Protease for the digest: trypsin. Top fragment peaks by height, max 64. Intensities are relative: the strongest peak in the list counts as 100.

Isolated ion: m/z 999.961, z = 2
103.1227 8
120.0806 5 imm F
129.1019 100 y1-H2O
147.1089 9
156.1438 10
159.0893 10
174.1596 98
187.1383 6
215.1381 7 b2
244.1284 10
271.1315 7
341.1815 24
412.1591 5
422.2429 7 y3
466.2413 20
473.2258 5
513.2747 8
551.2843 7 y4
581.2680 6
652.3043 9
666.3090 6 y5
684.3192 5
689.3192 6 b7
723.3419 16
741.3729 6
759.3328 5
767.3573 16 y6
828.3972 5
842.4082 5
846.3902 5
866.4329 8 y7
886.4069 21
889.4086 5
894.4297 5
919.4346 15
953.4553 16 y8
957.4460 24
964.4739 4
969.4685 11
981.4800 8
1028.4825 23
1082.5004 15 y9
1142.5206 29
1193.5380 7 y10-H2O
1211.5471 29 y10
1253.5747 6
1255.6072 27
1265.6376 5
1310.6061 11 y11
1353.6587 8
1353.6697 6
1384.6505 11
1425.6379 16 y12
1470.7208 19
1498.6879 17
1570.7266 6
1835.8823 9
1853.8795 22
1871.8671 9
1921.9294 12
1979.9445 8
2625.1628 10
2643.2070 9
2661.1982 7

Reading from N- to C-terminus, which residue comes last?
Lysine, K.

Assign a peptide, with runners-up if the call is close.
LTSNSADVEESVTDEFQK
Confidence: 0.99

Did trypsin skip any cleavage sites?
There are none.

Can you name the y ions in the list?
y3, y4, y5, y6, y7, y8, y9, y10, y11 and y12.

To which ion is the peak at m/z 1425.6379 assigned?
m/z 1425.6379 is labelled y12, which refers to the last 12 residues (DVEESVTDEFQK), charge 1+.